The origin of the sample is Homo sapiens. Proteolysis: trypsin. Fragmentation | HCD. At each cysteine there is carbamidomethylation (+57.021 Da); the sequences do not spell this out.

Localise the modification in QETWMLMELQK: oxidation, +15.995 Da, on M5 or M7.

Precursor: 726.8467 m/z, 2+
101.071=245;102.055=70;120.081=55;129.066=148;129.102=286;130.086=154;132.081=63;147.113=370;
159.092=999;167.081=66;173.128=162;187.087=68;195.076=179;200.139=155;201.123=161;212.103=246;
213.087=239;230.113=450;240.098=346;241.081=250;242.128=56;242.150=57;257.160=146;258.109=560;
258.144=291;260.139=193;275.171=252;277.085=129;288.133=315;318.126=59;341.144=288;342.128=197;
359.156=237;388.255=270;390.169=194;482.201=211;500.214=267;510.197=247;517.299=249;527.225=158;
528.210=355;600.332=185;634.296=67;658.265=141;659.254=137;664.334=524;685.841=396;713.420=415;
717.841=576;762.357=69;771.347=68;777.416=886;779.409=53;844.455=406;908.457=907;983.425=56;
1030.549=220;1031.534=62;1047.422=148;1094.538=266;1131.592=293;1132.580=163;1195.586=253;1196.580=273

Fits M7, not M5: y5 at 664.334 and y6 at 777.416. The residue carrying it is M7: QETWMLM[Oxidation]ELQK.

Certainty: near certain
Fragment annotation:
101.071 → a1
102.055 → Imm-E
129.102 → y1-H2O
130.086 → y1-NH3
147.113 → y1
159.092 → Imm-W
230.113 → a2
240.098 → b2-H2O
241.081 → b2-NH3
242.150 → internal LQ
257.160 → y2-H2O
258.109 → b2
258.144 → y2-NH3
260.139 → internal TW-CO
275.171 → y2
277.085 → internal M[Oxidation]E
288.133 → internal TW
318.126 → internal WM
341.144 → b3-H2O
342.128 → b3-NH3
359.156 → b3
388.255 → y3
390.169 → internal LM[Oxidation]E
517.299 → y4
527.225 → b4-H2O
528.210 → b4-NH3
600.332 → y5-CH4SO
658.265 → b5-H2O
659.254 → b5-NH3
664.334 → y5
713.420 → y6-CH4SO
717.841 → parent-H2O++
771.347 → b6-H2O
777.416 → y6
844.455 → y7-CH4SO
908.457 → y7
1047.422 → b8-H2O
1094.538 → y8
1131.592 → y9-CH4SO
1195.586 → y9
1196.580 → y9 isotope